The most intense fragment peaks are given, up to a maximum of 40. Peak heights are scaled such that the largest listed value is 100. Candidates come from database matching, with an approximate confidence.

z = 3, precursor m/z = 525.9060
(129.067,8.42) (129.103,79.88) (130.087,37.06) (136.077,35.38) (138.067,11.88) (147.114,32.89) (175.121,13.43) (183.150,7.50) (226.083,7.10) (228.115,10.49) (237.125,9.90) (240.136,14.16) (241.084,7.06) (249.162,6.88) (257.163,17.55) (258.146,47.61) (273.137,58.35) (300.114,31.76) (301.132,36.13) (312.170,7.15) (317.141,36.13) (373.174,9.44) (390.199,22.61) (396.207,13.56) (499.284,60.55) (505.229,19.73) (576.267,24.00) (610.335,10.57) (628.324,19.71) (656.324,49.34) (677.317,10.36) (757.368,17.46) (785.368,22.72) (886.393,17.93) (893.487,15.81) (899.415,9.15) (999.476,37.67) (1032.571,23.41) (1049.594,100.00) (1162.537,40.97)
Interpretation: C[Carbamidomethyl]RPLEENTADNEK (confidence 99%)
Modified residues: carbamidomethylation on C1
Mass error: -2.1 ppm
Matched intensity: 47%
Measured neutral mass: 1574.696 Da
Order not shown by the fragments: C1-R2, L4-E5, N11-E12
Identified fragments: 129.103 is y1-H2O, 656.324 is b5, 258.146 is y2-H2O, 1162.537 is y10, 130.087 is y1-NH3, 317.141 is b2, 147.114 is y1, 300.114 is b2-NH3, 576.267 is y5, 785.368 is b6, 390.199 is y3, 505.229 is y4, 757.368 is a6, 677.317 is y6, 373.174 is y3-NH3, 899.415 is b7

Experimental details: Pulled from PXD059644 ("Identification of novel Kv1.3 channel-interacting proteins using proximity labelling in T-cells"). Sample from Homo sapiens. Experimental condition: strain: Jurkat clone E6-1; material: cells; medium: RPMI-1640 with 10% FBS. The digestion used trypsin. Run on Q Exactive. Processing: isotope clusters collapsed and converted to charge 1; other peaks left as measured.